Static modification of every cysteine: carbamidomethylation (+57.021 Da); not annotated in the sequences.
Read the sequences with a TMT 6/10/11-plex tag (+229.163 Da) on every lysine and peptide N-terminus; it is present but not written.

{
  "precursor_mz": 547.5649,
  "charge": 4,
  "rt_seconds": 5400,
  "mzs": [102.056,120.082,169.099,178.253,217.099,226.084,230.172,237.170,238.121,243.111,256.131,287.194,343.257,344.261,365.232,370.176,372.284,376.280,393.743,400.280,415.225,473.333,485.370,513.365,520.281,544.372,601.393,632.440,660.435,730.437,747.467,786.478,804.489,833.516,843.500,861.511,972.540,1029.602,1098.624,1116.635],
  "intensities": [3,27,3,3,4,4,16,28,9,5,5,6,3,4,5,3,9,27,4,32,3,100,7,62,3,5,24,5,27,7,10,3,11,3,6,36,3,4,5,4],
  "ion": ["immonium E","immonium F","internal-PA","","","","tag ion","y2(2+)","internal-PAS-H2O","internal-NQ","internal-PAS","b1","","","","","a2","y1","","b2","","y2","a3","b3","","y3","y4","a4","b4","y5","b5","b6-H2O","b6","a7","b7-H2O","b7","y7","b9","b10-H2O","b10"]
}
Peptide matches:
1. GIIFSGGPASVNQEGAPK (0.99)
Theoretical neutral mass: 2186.2101 Da
Intensity explained: 93%
Cleavages seen: 15 of 17
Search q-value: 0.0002
Protein match: GMP synthase [glutamine-hydrolyzing] (guaA, B8FNW7)
Order not shown by the fragments: P8-A9, N12-Q13

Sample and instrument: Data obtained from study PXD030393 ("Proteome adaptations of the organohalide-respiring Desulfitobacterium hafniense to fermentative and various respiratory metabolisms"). The material is from Desulfitobacterium hafniense DCB-2. For digestion, trypsin was used. Mass spectrometer: Orbitrap Fusion Lumos. Fragmentation method: HCD.